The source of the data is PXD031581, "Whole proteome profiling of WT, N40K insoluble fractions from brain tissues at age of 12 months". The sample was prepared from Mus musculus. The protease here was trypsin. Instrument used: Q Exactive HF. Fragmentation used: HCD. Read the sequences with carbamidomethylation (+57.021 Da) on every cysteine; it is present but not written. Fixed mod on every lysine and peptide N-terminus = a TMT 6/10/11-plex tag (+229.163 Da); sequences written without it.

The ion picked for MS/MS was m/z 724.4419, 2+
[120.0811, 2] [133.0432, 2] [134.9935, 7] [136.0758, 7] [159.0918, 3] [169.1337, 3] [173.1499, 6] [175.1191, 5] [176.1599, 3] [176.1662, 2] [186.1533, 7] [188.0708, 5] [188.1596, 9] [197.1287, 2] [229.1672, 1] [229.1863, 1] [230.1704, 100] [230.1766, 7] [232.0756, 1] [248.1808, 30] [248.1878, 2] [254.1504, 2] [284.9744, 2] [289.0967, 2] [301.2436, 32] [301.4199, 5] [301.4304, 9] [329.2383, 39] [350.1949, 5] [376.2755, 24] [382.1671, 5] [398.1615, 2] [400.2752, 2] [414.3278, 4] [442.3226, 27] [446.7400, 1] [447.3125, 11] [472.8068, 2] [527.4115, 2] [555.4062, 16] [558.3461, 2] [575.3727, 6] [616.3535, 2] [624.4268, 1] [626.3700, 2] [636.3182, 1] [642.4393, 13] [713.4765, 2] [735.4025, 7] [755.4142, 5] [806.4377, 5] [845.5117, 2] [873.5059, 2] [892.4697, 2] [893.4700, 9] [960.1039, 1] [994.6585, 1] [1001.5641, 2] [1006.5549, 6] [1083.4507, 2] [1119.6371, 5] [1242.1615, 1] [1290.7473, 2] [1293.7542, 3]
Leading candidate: VLLSACQAK [0.99]
Mods: only the fixed ones; Chemical formula: C58[13C]8H116N14[15N]2O17S; Theoretical neutral mass: 1446.8634 Da; Bond coverage: 8 of 8; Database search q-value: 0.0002; Source protein: Ankyrin repeat domain-containing protein 34B (Ankrd34b, Q3UUF8); Protein positions: 136-144; Order not fixed by the main ion series: none
Fragment matches: imm C(cam) (133.0432), tag ion (230.1704), internal-AC (232.0756), internal-CQ (289.0967), a1 (301.2436), b1 (329.2383), y1 (376.2755), a2 (414.3278), b2 (442.3226), y2 (447.3125), a3 (527.4115), b3 (555.4062), y3-NH3 (558.3461), y3 (575.3727), b4-H2O (624.4268), b4 (642.4393), b5 (713.4765), y4 (735.4025), y5 (806.4377), a6 (845.5117), b6 (873.5059), y6 (893.4700), b7 (1001.5641), y7 (1006.5549), y8 (1119.6371)